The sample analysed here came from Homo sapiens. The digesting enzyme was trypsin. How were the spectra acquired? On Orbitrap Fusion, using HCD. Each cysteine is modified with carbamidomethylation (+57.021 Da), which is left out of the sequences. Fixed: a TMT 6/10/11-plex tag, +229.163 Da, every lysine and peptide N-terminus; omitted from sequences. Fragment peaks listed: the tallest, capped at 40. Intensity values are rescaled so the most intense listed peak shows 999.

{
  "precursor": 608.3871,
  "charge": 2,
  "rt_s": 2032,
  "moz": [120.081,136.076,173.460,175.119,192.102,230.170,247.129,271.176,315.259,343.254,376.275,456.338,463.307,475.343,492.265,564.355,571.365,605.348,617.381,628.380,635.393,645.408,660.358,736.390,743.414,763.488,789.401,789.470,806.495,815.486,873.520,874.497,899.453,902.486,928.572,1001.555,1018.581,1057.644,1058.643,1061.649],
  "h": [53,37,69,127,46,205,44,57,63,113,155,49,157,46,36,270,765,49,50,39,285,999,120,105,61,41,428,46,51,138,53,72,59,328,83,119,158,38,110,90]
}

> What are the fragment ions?
175.12: y(1), 645.41: y(5), 873.52: y(7), 343.25: b(1), 456.34: b(2), 571.37: b(3), 815.49: b(5), 928.57: b(6), 271.18: y(2)-17, 628.38: y(5)-17, 743.41: y(6)-17, 315.26: a(1), 120.08: imm F, 230.17: intact tag

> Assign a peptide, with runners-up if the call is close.
ILDPFIIR, confident, 99%

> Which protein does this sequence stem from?
Type 2 lactosamine alpha-2,3-sialyltransferase (ST3GAL6, Q9Y274), residues 228 to 235.

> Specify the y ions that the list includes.
y1, y5 and y7.